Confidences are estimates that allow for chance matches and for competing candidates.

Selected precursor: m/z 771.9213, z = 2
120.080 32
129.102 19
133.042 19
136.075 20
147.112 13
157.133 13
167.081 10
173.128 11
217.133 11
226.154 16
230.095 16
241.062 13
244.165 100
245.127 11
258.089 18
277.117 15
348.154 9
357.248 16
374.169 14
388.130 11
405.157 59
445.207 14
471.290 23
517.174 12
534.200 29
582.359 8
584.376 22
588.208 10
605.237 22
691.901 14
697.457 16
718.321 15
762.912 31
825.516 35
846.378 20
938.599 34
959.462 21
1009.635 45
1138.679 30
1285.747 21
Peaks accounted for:
  147.112 y1 +K
  244.165 y2 +P
  357.248 y3 +L
  471.290 y4 +N
  584.376 y5 +I
  697.457 y6 +I
  825.516 y7 +Q
  938.599 y8 +I
  1009.635 y9 +A
  1138.679 y10 +E
  1285.747 y11 +F
  691.901 y12^2 +P
  258.089 b2 +C(+57.02)P
  405.157 b3 +F
  534.200 b4 +E
  605.237 b5 +A
  718.321 b6 +I
  846.378 b7 +Q
  959.462 b8 +I
  129.102 y1-H2O
  226.154 y2-H2O
  133.042 a1
  230.095 a2
  762.912 p-H2O^2
  217.133 internal-PF-CO
  245.127 internal-PF
  277.117 internal-FE
  348.154 internal-FEA
  374.169 internal-PFE
  445.207 internal-PFEA
  120.080 F immonium
ID: C(+57.02)PFEAIQIINLPK (prob. 99%)
Formula: C71H115N17O19S
Explained intensity: 87%
Bond coverage: 12 of 12
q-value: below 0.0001
Residues whose order the peaks leave open: none

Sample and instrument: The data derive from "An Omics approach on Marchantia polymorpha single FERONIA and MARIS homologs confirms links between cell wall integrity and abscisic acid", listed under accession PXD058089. Species sampled: Marchantia polymorpha. Digestion protease: trypsin. Instrument: Q Exactive Plus (fragmentation by HCD).